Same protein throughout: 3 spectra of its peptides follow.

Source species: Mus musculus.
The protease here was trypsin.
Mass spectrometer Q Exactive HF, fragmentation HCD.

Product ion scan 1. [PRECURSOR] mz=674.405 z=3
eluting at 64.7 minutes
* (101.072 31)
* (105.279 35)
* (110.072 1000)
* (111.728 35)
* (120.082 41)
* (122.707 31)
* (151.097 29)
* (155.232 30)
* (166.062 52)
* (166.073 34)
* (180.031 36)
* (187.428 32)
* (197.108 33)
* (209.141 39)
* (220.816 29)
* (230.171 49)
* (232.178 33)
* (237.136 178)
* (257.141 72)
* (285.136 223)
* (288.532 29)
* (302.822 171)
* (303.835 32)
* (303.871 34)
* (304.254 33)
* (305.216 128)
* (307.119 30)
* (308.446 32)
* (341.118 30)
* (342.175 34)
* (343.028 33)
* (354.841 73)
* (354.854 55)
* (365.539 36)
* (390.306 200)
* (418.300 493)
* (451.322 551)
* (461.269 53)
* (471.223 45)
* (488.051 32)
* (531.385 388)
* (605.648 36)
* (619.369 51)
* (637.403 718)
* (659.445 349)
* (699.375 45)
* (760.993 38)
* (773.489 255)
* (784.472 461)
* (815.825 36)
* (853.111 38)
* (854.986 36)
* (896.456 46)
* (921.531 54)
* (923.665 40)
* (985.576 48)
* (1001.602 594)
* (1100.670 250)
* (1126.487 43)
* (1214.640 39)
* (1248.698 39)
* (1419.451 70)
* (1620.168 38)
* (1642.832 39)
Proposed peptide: (tmtpro)-IIQNLDVHFWK(tmtpro)
Reliability: almost certain, 99%
Marked peaks:
immonium Q 101.072
immonium H 110.072
immonium F 120.082
int(VH-CO) 209.141
int(VH) 237.136
int(HF-CO) 257.141
int(HF) 285.136
whole tag 305.216
a_1 390.306
b_1 418.300
y_1 451.322
y_4(2+) 461.269
int(QNLD) 471.223
b_2 531.385
b_8(2+) 619.369
y_2 637.403
b_3 659.445
b_4 773.489
y_3 784.472
y_4 921.531
b_6 1001.602
b_7 1100.670

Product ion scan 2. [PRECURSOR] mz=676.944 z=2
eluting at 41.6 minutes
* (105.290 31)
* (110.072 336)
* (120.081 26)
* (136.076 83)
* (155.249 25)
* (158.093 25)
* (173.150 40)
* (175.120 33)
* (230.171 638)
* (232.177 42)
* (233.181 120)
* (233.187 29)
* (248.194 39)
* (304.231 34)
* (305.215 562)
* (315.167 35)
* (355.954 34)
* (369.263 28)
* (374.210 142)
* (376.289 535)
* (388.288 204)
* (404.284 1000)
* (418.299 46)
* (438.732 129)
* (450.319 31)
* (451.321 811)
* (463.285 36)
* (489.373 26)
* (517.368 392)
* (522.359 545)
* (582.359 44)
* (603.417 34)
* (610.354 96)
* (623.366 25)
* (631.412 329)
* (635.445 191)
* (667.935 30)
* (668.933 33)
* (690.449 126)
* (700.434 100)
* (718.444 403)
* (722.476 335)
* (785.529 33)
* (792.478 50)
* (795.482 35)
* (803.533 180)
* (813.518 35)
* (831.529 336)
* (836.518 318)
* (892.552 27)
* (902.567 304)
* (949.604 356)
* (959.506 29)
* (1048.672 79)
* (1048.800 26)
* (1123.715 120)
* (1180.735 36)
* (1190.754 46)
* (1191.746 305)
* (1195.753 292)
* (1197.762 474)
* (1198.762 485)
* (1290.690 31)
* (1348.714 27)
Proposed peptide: (tmtpro)-VLNSLAK(tmtpro)
Reliability: almost certain, 99%
Marked peaks:
whole tag 305.215
int(LNS) 315.167
a_1 376.289
b_1 404.284
y_1 451.321
a_2 489.373
b_2 517.368
y_2 522.359
a_3 603.417
b_3 631.412
y_3 635.445
parent-H2O(2+) 667.935
a_4 690.449
b_4-H2O 700.434
b_4 718.444
y_4 722.476
a_5 803.533
b_5-H2O 813.518
b_5 831.529
y_5 836.518
b_6 902.567
y_6 949.604

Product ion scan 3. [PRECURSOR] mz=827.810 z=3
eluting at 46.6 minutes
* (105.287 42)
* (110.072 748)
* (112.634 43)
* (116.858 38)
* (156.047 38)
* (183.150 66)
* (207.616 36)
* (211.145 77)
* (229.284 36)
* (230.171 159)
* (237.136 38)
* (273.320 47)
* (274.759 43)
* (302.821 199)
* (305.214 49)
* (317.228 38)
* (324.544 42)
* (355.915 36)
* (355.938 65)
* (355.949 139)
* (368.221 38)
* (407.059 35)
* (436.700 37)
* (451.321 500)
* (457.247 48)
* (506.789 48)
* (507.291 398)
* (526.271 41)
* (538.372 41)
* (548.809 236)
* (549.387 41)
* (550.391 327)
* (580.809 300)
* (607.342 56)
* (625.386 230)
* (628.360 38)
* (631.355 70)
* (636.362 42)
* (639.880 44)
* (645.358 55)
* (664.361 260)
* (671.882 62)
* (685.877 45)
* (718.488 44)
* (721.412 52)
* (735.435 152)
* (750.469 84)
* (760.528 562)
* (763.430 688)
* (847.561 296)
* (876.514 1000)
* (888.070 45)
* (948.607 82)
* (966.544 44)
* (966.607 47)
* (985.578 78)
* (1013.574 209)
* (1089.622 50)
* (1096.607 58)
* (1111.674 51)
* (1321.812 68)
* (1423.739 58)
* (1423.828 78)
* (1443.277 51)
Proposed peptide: (tmtpro)-SSQGVLHM(ox)PLYTSPIVK(tmtpro)
Reliability: almost certain, 99%
Marked peaks:
immonium H 110.072
int(PL-CO) 183.150
int(PL) 211.145
whole tag 305.214
y_1 451.321
b_7(2+) 507.291
y_2 550.391
b_8(2+) 580.809
b_3 607.342
a_4 636.362
b_4 664.361
b_10(2+) 685.877
a_5 735.435
y_4 760.528
b_5 763.430
y_5 847.561
b_6 876.514
y_6 948.607
a_7 985.578
b_7 1013.574
b_8-CH4SO 1096.607
y_7 1111.674
y_9 1321.812

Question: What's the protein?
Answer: Hormone-sensitive lipase (Lipe, P54310).

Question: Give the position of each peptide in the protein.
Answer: IIQNLDVHFWK (229-239), VLNSLAK (317-323), SSQGVLHMPLYTSPIVK (650-666).

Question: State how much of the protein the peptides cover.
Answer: Together they cover 35 out of 759 residues (5%).